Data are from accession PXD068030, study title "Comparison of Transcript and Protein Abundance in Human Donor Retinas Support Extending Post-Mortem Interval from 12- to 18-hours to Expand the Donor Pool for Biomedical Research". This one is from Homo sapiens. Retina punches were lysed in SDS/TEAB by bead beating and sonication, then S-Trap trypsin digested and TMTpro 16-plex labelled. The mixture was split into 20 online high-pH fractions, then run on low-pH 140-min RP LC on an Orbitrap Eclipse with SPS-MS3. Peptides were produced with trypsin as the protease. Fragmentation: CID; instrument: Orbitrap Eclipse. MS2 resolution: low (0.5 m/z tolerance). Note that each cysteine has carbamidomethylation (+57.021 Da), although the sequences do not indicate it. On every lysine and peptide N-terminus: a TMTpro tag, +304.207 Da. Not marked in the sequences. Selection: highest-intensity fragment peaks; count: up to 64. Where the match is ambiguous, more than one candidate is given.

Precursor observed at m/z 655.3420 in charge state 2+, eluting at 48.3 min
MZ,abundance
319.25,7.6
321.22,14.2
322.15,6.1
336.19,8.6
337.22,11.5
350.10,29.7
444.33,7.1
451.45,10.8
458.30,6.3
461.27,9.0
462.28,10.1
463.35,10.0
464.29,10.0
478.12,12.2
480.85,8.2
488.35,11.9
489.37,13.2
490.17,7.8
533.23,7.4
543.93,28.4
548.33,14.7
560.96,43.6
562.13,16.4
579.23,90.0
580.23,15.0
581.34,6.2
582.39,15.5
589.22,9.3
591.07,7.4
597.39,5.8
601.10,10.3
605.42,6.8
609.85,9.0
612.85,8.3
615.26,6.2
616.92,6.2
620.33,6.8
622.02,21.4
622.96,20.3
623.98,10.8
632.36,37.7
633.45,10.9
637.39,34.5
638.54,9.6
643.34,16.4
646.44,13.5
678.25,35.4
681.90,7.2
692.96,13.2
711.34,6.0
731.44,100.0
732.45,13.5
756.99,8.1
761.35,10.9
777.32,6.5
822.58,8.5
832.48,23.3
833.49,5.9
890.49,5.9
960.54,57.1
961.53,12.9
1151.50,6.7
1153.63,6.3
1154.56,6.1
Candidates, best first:
1. DLVVTQCGN 99%
Modifications: only the fixed ones; Matched intensity: 47%; Backbone bonds with an ion: 6 of 8; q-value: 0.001; Source protein: Guanylate cyclase soluble subunit beta-1 (GUCY1B1, Q02153); Protein positions: 226-234; Specificity: one end was not made by the enzyme; Order not fixed by the main ion series: C7-N9
Peak identities: 731.44 is b4, 579.23 is y5, 960.54 is b6, 632.36 is b3, 678.25 is y6, 350.10 is y3, 832.48 is b5, 580.23 is y5 iso1, 646.44 is precursor-H2O(2+), 732.45 is b4 iso1, 961.53 is b6 iso1, 478.12 is y4, 633.45 is b3 iso1, 533.23 is b2, 777.32 is y7, 833.49 is b5 iso1, 890.49 is y8